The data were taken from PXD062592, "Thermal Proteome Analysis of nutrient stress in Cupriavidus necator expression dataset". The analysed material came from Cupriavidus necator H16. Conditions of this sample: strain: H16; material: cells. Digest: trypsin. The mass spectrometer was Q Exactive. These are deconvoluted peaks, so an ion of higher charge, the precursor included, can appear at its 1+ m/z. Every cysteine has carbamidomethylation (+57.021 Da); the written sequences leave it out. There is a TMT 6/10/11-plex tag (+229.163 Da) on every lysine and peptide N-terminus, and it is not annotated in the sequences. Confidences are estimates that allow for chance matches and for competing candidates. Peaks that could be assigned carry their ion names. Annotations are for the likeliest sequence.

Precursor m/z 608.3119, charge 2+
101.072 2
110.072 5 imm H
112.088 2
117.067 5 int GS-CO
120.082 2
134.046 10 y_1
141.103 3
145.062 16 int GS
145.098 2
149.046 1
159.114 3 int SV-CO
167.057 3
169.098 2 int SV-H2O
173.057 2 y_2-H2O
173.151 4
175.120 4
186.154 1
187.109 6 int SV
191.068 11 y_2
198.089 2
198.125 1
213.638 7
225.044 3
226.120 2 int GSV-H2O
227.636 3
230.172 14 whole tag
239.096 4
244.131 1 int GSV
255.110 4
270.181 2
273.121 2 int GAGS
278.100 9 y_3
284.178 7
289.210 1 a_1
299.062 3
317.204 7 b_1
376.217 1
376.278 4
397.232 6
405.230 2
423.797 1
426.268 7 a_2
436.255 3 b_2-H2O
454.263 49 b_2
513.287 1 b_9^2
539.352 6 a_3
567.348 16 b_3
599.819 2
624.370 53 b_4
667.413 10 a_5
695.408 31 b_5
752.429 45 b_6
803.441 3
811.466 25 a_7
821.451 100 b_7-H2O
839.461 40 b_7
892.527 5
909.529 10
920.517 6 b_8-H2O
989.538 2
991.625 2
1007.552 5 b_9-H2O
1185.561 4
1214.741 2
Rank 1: SHIGAGSVSGD
Confidence: high
Mods: only the fixed ones
Monoisotopic mass: 1214.6094 Da
Precursor error: -0.1 ppm
Backbone bonds with an ion: 10 of 10
Species: Cupriavidus necator
Specificity: one end was not made by the enzyme